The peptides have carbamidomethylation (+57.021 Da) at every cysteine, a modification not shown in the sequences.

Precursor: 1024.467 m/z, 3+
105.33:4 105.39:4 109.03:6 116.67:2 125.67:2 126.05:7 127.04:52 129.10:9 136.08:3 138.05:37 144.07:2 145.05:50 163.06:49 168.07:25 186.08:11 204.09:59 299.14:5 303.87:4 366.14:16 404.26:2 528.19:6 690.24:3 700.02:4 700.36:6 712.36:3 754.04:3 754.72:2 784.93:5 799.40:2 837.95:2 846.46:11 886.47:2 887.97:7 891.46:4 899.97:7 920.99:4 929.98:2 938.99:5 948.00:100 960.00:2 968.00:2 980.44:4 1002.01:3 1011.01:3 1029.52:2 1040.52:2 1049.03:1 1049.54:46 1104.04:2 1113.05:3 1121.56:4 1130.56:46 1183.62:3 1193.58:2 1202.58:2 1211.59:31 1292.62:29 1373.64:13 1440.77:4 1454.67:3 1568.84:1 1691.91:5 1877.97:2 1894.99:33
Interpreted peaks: 404.26 is y3 +TRK, 712.36 is b6, 799.40 is b7 +S, 129.10 is y1-H2O, 299.14 is a2, 138.05 is HexNAc fragment oxonium, 144.07 is HexNAc fragment oxonium, 168.07 is HexNAc-2H2O oxonium, 186.08 is HexNAc-H2O oxonium, 204.09 is HexNAc oxonium, 366.14 is HexHexNAc oxonium, 528.19 is Hex2HexNAc oxonium, 700.02 is Y2+++, 754.04 is Y3+++, 846.46 is Y0++, 948.00 is Y1++, 1049.54 is Y2++, 1130.56 is Y3++, 1211.59 is Y4++, 1292.62 is Y5++, 1691.91 is Y0, 1894.99 is Y1, 136.08 is imm(Y), 700.36 is Y2+++ M+1
Call: YYKGSLSYLN(+1378.48)VTRK isolated at M+1
Confidence: 90%
PTMs: an N-glycan of composition HexNAc2Hex6 on N10; Calculated mass: 3069.3799 Da; Share of listed intensity explained: 64%; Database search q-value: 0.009; From protein: Cathepsin D (CTSD, P07339); Residues: 254-267

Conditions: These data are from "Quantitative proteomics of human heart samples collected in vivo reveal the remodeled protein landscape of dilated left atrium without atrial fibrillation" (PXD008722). Organism of origin: Homo sapiens. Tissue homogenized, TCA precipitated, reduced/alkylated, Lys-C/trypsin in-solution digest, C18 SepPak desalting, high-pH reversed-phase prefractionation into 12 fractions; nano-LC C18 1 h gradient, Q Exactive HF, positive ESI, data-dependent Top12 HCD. The sample: material: right atrium biopsy; clinical group: mitral valve regurgitation; fraction: 6. Cleavage enzyme: trypsin. Fragmentation was done with HCD.